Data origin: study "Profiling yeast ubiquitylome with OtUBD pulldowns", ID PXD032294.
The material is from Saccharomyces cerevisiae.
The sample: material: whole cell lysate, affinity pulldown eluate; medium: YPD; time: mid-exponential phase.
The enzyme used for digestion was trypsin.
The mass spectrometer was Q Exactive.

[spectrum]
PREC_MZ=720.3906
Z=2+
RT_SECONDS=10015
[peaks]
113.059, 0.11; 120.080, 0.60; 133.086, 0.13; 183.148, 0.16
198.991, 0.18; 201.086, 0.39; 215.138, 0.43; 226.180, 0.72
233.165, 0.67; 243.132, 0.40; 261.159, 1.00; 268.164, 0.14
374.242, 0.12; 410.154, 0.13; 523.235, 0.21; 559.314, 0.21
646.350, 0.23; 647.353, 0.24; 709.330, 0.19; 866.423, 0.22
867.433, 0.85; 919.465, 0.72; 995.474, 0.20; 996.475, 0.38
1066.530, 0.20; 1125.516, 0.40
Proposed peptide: FLIFPISVIGC(mmts)GK (firm, 99%)
Elemental formula: C69H110N14O15S2; Monoisotopic mass: 1438.7717 Da; Mass error: -3.5 ppm; Intensity explained: 42%; Backbone bonds with an ion: 6 of 12; Source protein: tRNA ligase (TRL1, P09880); Neutral mass: 1438.767 Da; Residues whose order the peaks leave open: F1-L2, P5-I6, S7-V8, G10-K13
What each peak is:
b_2+	261.159
y_9+	919.465
a_2+	233.165
immonium F	120.080
y_5+	523.235
y_10+	1066.530
y_7+	709.330
y_4+	410.154
b_3+	374.242